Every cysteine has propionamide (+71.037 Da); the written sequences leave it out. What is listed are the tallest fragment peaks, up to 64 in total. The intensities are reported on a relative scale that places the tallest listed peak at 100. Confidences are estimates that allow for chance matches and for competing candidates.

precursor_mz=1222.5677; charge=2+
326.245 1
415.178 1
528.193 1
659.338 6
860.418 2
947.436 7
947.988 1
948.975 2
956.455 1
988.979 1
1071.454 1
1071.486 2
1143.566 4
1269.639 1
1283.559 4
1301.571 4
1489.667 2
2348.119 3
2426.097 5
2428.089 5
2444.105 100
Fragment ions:
m/z 947.44: y10
m/z 659.34: y6
m/z 1301.57: b12
m/z 1283.56: b12-H2O
m/z 1143.57: y12
m/z 860.42: y9
m/z 1071.49: b10
m/z 326.25: b3
m/z 956.46: b9
Peptide candidates: {"IIVDDAEEADTEPVSGGSPSQAEK": "90%"}
Modified residues: none
Precursor mass error: -1.2 ppm
Intensity explained: 20%
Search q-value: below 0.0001

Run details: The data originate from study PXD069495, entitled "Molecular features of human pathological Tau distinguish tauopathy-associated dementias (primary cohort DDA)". The sample analysed here came from Homo sapiens. Sample conditions: material: cerebral cortex; clinical group: chronic traumatic encephalopathy; extract: sarkosyl-insoluble fraction. The proteins underwent trypsin digestion. The data come from timsTOF Pro.